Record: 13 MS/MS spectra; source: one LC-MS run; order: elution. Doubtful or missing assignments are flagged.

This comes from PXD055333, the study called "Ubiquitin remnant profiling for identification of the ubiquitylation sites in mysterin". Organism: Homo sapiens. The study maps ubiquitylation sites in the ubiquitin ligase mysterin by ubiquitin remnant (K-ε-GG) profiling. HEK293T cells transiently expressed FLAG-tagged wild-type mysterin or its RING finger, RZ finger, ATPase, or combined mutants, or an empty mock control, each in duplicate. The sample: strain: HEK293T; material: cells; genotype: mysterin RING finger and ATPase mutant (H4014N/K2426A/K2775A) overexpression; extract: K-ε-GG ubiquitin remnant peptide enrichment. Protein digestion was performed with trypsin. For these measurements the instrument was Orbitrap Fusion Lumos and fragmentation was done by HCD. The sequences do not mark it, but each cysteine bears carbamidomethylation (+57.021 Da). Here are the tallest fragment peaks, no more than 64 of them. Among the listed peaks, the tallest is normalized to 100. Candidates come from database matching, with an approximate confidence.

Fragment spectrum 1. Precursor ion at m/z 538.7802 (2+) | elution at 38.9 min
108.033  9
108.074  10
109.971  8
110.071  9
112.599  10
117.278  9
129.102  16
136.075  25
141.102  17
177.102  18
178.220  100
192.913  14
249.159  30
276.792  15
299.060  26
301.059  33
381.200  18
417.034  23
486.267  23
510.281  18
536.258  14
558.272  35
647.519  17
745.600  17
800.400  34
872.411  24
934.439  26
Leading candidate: YIK[GG]GYYR
Posterior probability: 0.90
Species: Homo sapiens
Peak identities:
m/z 558.272: y4+
m/z 800.400: y5+
m/z 249.159: a2+
m/z 136.075: Imm-Y

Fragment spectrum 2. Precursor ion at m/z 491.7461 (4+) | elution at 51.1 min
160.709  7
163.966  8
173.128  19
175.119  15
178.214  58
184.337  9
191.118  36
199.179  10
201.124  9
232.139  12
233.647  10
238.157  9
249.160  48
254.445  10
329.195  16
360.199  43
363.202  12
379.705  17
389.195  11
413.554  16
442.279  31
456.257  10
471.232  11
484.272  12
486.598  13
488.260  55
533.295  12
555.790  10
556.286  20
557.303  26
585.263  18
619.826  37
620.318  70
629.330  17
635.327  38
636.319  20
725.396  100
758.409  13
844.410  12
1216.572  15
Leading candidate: TVK[GG]HFSTEDGIFQGQR
Posterior probability: 0.90
Species: Homo sapiens
Peak identities:
m/z 175.119: y1+
m/z 360.199: y3+
m/z 488.260: y4+
m/z 635.327: y5+
m/z 201.124: b2+
m/z 1216.572: b10+
m/z 471.232: y4-NH3+
m/z 173.128: a2+

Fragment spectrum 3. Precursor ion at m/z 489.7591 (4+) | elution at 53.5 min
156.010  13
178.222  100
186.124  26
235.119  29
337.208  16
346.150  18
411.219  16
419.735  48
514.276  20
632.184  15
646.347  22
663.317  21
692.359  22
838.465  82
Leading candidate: HPELADK[GG]NVPNLHVMK
Posterior probability: 0.90
Peak identities:
m/z 514.276: y4+
m/z 838.465: y7+
m/z 419.735: y7++
m/z 235.119: b2+
m/z 663.317: b6+
m/z 411.219: y7-NH3++
m/z 346.150: b3-H2O+
m/z 692.359: int PNLHVM

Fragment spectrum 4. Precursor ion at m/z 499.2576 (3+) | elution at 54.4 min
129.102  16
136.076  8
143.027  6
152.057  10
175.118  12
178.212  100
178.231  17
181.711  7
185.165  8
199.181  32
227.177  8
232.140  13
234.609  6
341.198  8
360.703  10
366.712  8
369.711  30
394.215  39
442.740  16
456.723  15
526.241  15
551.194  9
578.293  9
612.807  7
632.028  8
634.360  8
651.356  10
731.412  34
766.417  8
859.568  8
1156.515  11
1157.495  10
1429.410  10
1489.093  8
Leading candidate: IILSDEGK[GG]MYGR
Posterior probability: 0.90
Peak identities:
m/z 175.118: y1+
m/z 232.140: y2+
m/z 526.241: y4+
m/z 1156.515: y9+
m/z 227.177: b2+
m/z 199.181: a2+
m/z 136.076: Imm-Y

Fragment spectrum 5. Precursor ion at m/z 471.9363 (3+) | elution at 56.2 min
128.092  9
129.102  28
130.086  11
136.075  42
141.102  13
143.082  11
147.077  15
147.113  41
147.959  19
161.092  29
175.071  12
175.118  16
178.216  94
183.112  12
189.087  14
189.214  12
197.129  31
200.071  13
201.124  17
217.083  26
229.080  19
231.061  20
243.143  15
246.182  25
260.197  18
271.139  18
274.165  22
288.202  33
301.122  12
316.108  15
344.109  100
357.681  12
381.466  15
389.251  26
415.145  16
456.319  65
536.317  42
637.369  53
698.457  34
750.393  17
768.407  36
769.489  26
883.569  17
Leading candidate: TSEVDLAK[GG]PLVK
Posterior probability: 0.99
Species: Homo sapiens
Peak identities:
m/z 147.113: y1+
m/z 246.182: y2+
m/z 456.319: y4+
m/z 698.457: y5+
m/z 769.489: y6+
m/z 189.087: b2+
m/z 129.102: y1-H2O+
m/z 130.086: y1-NH3+
m/z 161.092: a2+

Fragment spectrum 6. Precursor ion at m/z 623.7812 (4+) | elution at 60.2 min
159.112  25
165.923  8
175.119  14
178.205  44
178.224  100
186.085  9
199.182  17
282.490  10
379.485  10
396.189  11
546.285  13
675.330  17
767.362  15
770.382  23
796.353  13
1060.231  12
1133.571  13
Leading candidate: SVGHIFEMDDNDSQK[GG]EEEIR
Posterior probability: 0.90
Species: Homo sapiens
Peak identities:
m/z 175.119: y1+
m/z 546.285: y4+
m/z 675.330: y5+
m/z 770.382: b7+
m/z 159.112: a2+

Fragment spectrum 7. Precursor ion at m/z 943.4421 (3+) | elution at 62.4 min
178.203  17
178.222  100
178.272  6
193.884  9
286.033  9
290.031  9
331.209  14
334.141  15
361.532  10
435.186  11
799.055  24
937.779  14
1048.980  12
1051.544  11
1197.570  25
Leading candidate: DFATPSLHTSDQSPGK[GG]HMVTMDGVR
Posterior probability: 0.60
Other contenders: other [0.40]
Peak identities:
m/z 331.209: y3+
m/z 1048.980: y18++
m/z 1197.570: y21++
m/z 334.141: b3+
m/z 435.186: b4+
m/z 937.779: p-NH3+++

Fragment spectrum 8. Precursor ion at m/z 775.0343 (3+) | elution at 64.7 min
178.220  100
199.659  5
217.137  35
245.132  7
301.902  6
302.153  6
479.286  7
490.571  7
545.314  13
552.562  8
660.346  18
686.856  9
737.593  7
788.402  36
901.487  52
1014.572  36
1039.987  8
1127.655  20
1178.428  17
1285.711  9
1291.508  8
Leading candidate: MLGETCADCGTILLQDK[GG]QR
Posterior probability: 0.99
Species: Homo sapiens
Peak identities:
m/z 545.314: y3+
m/z 660.346: y4+
m/z 788.402: y5+
m/z 901.487: y6+
m/z 1014.572: y7+
m/z 1127.655: y8+
m/z 1039.987: y17++
m/z 245.132: b2+
m/z 302.153: b3+
m/z 1178.428: b11-H2O+
m/z 1291.508: b12-H2O+
m/z 217.137: a2+

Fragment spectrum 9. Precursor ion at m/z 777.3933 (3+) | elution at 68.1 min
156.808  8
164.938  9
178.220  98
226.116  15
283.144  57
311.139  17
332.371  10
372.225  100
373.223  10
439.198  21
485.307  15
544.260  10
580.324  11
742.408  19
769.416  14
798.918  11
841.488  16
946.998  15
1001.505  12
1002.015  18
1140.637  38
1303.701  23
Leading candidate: FYQASTSELYGK[GG]VQEIPQK
Posterior probability: 0.90
Species: Homo sapiens
Peak identities:
m/z 372.225: y3+
m/z 485.307: y4+
m/z 742.408: y6+
m/z 1140.637: y9+
m/z 1303.701: y10+
m/z 311.139: b2+
m/z 439.198: b3+
m/z 1002.015: y17-NH3++
m/z 283.144: a2+
m/z 226.116: int PQ

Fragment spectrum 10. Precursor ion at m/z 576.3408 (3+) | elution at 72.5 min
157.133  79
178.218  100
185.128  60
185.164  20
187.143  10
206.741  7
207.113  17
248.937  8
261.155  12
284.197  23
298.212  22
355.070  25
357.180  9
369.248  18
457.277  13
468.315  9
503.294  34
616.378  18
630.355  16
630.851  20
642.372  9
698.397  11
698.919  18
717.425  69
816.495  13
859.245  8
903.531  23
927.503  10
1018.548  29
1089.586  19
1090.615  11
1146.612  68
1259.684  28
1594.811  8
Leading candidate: ALLAVIGADSVTLK[GG]NK
Posterior probability: 0.99
Species: Homo sapiens
Peak identities:
m/z 261.155: y2+
m/z 503.294: y3+
m/z 616.378: y4+
m/z 717.425: y5+
m/z 816.495: y6+
m/z 903.531: y7+
m/z 1018.548: y8+
m/z 1089.586: y9+
m/z 1146.612: y10+
m/z 1259.684: y11+
m/z 630.355: y11++
m/z 185.128: b2+
m/z 298.212: b3+
m/z 369.248: b4+
m/z 468.315: b5+
m/z 157.133: a2+
m/z 284.197: int LAV
m/z 457.277: int TLK[GG]
m/z 630.851: y11++ 13C

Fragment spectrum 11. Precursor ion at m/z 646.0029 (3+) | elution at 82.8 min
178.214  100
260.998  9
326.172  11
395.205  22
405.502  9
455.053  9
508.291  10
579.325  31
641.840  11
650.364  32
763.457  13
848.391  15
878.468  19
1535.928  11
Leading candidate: NNK[GG]FETPLDLAALYGR
Posterior probability: 0.90
Species: Homo sapiens
Peak identities:
m/z 395.205: y3+
m/z 508.291: y4+
m/z 579.325: y5+
m/z 650.364: y6+
m/z 763.457: y7+
m/z 878.468: y8+
m/z 848.391: b6+
m/z 326.172: int PLD

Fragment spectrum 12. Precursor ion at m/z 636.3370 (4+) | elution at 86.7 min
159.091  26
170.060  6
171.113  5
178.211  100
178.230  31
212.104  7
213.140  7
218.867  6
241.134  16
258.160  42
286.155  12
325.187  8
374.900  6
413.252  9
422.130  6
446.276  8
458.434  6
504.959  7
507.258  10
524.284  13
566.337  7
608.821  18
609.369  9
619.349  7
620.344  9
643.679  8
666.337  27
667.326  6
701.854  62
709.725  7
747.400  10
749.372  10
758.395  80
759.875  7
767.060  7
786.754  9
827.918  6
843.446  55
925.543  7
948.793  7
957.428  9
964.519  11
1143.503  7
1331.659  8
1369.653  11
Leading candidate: WVESLK[GG]GILADEDSSRPVWLK
Posterior probability: 0.90
Species: Homo sapiens
Peak identities:
m/z 446.276: y3+
m/z 608.821: y10++
m/z 1331.659: y11+
m/z 666.337: y11++
m/z 701.854: y12++
m/z 758.395: y13++
m/z 843.446: y15++
m/z 964.519: y16++
m/z 286.155: b2+
m/z 258.160: a2+
m/z 171.113: int GI
m/z 413.252: int LK[GG]G
m/z 159.091: Imm-W

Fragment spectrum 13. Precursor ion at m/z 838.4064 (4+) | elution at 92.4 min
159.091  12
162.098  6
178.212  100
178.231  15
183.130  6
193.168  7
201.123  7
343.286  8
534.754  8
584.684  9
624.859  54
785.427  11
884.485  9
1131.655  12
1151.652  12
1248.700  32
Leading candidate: EENDLGLFGYWQTEEYQPPVAVDGK[GG]VPR
Posterior probability: 0.60
Other contenders: other [0.40]
Peak identities:
m/z 785.427: y6+
m/z 884.485: y7+
m/z 1151.652: y10+
m/z 1248.700: y11+
m/z 624.859: y11++
m/z 159.091: Imm-W